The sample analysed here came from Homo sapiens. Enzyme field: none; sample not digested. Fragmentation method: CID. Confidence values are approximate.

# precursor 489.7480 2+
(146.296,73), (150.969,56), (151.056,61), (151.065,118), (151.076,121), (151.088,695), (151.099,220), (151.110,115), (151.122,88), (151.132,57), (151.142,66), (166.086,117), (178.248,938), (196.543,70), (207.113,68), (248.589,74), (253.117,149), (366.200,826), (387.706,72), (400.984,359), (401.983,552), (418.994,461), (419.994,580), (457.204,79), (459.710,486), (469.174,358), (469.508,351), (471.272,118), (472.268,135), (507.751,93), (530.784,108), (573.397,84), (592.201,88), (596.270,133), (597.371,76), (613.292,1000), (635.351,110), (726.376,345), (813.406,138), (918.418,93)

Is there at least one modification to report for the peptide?
None to report.

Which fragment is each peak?
613.292	b6+
366.200	y3+
726.376	b7+
253.117	y2+
813.406	b8+
596.270	b6-NH3+
166.086	y1+
457.204	b4+

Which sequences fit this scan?
VENNGVLSF - 0.99

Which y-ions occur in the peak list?
y1, y2 and y3.